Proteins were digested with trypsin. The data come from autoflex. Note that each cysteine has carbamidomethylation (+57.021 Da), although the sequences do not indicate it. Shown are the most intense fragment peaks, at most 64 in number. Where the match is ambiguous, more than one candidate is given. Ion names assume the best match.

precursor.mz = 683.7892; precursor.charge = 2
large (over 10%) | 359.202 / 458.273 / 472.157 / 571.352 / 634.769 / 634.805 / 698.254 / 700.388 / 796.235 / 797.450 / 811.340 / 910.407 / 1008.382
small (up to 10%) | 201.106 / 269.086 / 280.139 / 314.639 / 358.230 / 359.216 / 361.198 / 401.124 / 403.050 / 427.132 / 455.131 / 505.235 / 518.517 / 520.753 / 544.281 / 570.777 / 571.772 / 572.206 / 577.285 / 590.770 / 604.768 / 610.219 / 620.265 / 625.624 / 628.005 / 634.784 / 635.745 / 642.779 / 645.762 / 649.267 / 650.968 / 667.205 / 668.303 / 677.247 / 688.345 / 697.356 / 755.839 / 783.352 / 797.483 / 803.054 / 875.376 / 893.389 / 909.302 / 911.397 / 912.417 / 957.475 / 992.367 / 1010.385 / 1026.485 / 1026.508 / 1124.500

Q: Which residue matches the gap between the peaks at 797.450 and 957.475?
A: The observed gap, 160.025, agrees with the residue mass of cysteine (C) with carbamidomethylation, 160.031.

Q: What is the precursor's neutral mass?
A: From (m/z − 1.00728) × 2 we get 1365.564 Da.

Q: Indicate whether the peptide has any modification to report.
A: Yes. Present: phosphorylation on S4.

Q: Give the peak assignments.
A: 359.202 y3 | 458.273 y4 | 472.157 b5-H3PO4 | 570.777 y10-H3PO4++ | 571.352 y5 | 634.805 parent-H3PO4++ | 698.254 b7-H3PO4 | 700.388 y6 | 796.235 b7 | 797.450 y7 | 811.340 b8-H3PO4 | 909.302 b8 | 910.407 b9-H3PO4 | 957.475 y8 | 1008.382 b9 | 1026.508 y9-H3PO4 | 1124.500 y9

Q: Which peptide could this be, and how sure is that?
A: AGNS[Phospho]CPELVPSR, 0.99

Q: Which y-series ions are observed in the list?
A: y3, y4, y5, y6, y7, y8 and y9.

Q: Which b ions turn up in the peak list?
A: b7, b8 and b9.

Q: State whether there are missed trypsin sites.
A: No.